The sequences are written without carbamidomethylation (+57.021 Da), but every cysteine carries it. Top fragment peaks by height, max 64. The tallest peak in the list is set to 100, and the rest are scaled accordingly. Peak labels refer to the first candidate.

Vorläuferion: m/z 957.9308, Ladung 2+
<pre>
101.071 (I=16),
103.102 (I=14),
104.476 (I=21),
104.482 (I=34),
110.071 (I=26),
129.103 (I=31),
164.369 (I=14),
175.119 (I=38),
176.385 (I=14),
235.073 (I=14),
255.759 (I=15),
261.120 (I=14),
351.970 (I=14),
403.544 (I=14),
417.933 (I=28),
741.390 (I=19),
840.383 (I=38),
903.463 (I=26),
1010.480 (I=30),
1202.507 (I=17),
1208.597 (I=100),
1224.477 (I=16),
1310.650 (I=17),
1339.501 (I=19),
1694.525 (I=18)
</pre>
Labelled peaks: 101.071 immonium Q | 175.119 y1 | 840.383 y7 | 1010.480 y9 | 1208.597 y11
Sequence: ADGQM(ox)STPTGIGNYTETR 60%
Precursor neutral mass: 1913.847 Da

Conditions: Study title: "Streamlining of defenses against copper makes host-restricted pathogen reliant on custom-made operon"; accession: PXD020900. Origin (species): Bordetella bronchiseptica. Recorded for this sample: material: cells; medium: Stainer-Scholte medium. The protein sample was treated with trypsin for digestion. The instrument was Q Exactive.